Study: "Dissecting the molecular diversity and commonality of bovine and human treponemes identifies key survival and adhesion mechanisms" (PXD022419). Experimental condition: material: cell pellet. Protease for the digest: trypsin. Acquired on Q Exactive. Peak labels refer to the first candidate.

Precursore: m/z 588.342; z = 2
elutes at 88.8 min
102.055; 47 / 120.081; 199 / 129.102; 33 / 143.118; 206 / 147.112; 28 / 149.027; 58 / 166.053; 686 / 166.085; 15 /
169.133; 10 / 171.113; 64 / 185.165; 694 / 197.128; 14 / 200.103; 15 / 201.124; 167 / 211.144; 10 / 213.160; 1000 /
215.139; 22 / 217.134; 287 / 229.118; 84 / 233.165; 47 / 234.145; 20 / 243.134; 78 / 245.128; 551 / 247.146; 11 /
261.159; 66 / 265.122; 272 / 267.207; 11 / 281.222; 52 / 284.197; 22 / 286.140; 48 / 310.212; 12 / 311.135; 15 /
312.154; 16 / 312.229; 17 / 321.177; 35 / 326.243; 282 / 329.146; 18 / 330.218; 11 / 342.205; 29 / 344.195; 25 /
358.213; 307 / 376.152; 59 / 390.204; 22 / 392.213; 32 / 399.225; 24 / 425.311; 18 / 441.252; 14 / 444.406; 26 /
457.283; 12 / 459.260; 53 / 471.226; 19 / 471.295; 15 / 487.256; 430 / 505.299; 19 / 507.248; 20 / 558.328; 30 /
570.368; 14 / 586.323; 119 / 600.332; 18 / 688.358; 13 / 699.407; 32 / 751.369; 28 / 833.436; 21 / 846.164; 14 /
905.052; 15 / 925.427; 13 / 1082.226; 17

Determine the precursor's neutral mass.
A neutral mass of 1174.669 Da follows from (m/z − 1.00728) × 2.

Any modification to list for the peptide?
Yes, namely oxidation on M10.

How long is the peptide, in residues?
Length: 10 residues.

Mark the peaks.
y1 +M[Oxidation]: 166.053
y2 +V: 265.122
y4 +LE: 507.248
y6 +PF: 751.369
b2 +LV: 213.160
b3 +L: 326.243
b4 +V: 425.311
y2-CH4SO: 201.124
y3-H2O: 376.152
a2: 185.165
internal VP-CO: 169.133
internal VP: 197.128
internal LE-CO: 215.139
internal PF-CO: 217.134
internal EV: 229.118
internal FL-CO: 233.165
internal LE: 243.134
internal PF: 245.128
internal FL: 261.159
internal LVP: 310.212
internal VLV: 312.229
internal LEV: 342.205
internal VPF: 344.195
internal PFL: 358.213
internal FLE: 390.204
internal LVPF: 457.283
internal PFLE: 487.256
internal PFLEV: 586.323
immonium E: 102.055
immonium F: 120.081

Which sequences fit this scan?
LVLVPFLEVM[Oxidation]
P(correct): 90%
Close rivals: LVIVPFLEVM[Oxidation] (prob. 10%)
Probably mixed in: GIDIVALFVEAQLASSK, 3+, precursor 587.67. Ions: y1 147.112, b2 171.113, y2 234.145, b3 286.140, y3 321.177, y4 392.213, b4 399.225, y5 505.299, y8 833.436